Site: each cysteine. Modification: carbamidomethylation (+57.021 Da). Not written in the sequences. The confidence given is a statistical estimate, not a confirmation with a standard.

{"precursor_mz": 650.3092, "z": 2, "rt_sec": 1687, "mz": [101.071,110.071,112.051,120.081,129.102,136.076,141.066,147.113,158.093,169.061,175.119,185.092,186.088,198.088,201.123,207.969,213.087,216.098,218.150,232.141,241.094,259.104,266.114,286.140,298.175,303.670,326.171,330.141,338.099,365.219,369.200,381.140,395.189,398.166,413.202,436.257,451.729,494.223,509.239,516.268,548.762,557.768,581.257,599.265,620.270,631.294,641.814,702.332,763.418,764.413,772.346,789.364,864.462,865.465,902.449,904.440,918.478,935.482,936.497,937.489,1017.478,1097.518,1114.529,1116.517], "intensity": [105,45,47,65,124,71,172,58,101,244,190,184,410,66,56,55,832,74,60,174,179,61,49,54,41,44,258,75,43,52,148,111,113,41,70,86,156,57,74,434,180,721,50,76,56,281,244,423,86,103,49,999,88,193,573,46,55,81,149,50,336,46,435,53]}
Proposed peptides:
1) ANPDLSADFHGR [99%]
Modifications: none
Calculated mass: 1298.6004 Da
Precursor error: +2.7 ppm
Matched intensity: 74%
Backbone bonds with an ion: 10 of 11
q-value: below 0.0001
Observed mass: 1298.604 Da
Order not shown by the fragments: A1-N2
Fragment ions: y7 = 789.364, int. PD = 213.087, y10++ = 557.768, y8 = 902.449, y10 = 1114.529, y4 = 516.268, y6 = 702.332, b2 = 186.088, y9 = 1017.478, y5 = 631.294, int. PDL = 326.171, b2-NH3 = 169.061, y1 = 175.119, int. PD-CO = 185.092, y10-H2O++ = 548.762, y2 = 232.141, y8++ = 451.729, y3 = 369.200, y7++ = 395.189, b4-NH3 = 381.140, a2 = 158.093, int. PDLSAD = 599.265, y9++ = 509.239, int. PDLS = 413.202, F immonium = 120.081, b5-NH3 = 494.223, int. LS = 201.123, b6-NH3 = 581.257, b3-NH3 = 266.114, y7-NH3 = 772.346, H immonium = 110.071, b4 = 398.166

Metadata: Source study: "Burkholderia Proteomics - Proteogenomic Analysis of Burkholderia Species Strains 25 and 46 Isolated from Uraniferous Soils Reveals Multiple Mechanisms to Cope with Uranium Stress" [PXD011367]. Biological source: Burkholderia sp. H5.7(2011). Recorded for this sample: strain: SRS-46; genome: SAMN08567954; material: cells; treatment: uranyl nitrate; dose: 1000 µM uranium; time: 1 day; medium: 4 M medium with 0.04% yeast extract. Protein digestion was performed with trypsin. These spectra were measured on Q Exactive.